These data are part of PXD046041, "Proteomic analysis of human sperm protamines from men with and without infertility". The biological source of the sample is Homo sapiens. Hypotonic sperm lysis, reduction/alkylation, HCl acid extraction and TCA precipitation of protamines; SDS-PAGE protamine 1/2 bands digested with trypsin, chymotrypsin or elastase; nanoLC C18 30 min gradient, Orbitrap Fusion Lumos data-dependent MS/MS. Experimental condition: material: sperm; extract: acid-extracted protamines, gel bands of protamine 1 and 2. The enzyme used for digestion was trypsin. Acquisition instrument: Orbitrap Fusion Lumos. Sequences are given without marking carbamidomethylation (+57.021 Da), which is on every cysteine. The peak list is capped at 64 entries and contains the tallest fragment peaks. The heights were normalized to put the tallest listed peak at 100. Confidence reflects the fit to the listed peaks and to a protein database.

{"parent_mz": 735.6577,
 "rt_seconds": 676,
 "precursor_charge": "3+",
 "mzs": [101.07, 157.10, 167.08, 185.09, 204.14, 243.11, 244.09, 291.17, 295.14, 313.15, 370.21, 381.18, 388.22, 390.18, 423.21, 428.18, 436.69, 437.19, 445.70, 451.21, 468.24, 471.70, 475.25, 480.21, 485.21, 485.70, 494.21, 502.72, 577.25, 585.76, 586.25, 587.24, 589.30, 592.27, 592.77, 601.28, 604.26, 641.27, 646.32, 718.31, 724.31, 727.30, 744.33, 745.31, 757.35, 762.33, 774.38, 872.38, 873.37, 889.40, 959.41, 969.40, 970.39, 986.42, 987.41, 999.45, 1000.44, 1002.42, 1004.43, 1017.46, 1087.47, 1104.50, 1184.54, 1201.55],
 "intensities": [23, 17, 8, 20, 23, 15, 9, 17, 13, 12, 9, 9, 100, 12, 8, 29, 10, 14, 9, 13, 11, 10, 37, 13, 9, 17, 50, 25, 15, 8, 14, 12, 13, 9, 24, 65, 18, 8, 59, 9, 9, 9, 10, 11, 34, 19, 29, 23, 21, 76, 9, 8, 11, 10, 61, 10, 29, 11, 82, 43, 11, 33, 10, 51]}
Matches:
  GGQAHH[Oxidation]GTQNPSQDQGNSPSGK | 80%
  GGQAH[Oxidation]HGTQNPSQDQGNSPSGK | 10%
Positional isomers that this scan does not fully resolve.
Taxon: Homo sapiens
Annotation (first sequence):
ion	m/z
y2	204.14
y3	291.17
y4	388.22
y5	475.25
y6	589.30
y7	646.32
y8	774.38
y9	889.40
y10	1017.46
y11	1104.50
y12	1201.55
y12(2+)	601.28
b3	243.11
b5	451.21
b6	604.26
b8	762.33
b9(2+)	445.70
b10	1004.43
b10(2+)	502.72
y4-H2O	370.21
y8-NH3	757.35
y10-H2O	999.45
y10-NH3	1000.44
y11-NH3	1087.47
y12-H2O(2+)	592.27
y12-NH3(2+)	592.77
b6-H2O	586.25
b6-NH3	587.24
b8-H2O	744.33
b8-NH3	745.31
b9-H2O	872.38
b9-NH3	873.37
b9-H2O(2+)	436.69
b9-NH3(2+)	437.19
b10-H2O	986.42
b10-NH3	987.41
b10-NH3(2+)	494.21
b12-H2O(2+)	585.76
a5	423.21
int PS-CO	157.10
int PS-H2O	167.08
int PS	185.09
int QD	244.09
int PSQ-H2O	295.14
int PSQ	313.15
int PSQD	428.18
Q immonium	101.07